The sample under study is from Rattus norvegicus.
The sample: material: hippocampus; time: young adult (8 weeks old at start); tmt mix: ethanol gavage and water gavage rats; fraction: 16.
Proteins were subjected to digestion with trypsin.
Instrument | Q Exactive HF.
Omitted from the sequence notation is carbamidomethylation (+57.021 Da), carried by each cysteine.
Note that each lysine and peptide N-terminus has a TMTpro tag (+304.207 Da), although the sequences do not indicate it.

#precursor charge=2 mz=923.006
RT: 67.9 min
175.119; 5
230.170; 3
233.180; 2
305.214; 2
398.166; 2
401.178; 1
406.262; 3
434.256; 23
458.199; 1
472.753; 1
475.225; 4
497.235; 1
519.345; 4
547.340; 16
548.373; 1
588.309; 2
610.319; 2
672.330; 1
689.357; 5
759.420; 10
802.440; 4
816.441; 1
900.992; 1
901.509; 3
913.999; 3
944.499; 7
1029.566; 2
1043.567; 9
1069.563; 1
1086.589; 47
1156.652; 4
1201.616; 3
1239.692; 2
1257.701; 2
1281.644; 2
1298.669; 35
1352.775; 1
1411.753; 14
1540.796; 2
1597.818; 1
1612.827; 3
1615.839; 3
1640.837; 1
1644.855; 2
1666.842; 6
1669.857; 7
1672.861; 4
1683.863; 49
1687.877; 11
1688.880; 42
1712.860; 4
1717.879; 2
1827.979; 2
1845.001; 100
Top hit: ELPDGQVITIGNER
Match probability: 99%
Elemental formula: C73[13C]7H134N20[15N]2O27; Bonds covered: 11 of 13; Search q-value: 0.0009; Measured neutral mass: 1843.997 Da; Peptide ends: one end was not made by the enzyme; Order taken from the database: G11-E13
Assignments: [(1845.001, "parent"), (1086.589, "y10"), (1298.669, "y12"), (434.256, "b1"), (547.340, "b2"), (1411.753, "y13"), (759.420, "b4"), (1043.567, "b7"), (944.499, "b6"), (175.119, "y1"), (689.357, "y6"), (802.440, "y7"), (475.225, "y4"), (519.345, "a2"), (1156.652, "b8"), (901.509, "y8"), (1201.616, "y11"), (406.262, "a1"), (913.999, "parent-18^2"), (588.309, "y5"), (305.214, "tag ion"), (1257.701, "b9"), (1281.644, "y12-17"), (1239.692, "b9-18"), (610.319, "int PDGQVI"), (398.166, "int PDGQ"), (1029.566, "y9"), (497.235, "int PDGQV"), (458.199, "y4-17"), (672.330, "y6-17"), (816.441, "b5"), (401.178, "y3-17"), (1069.563, "y10-17"), (1352.775, "b10-18")]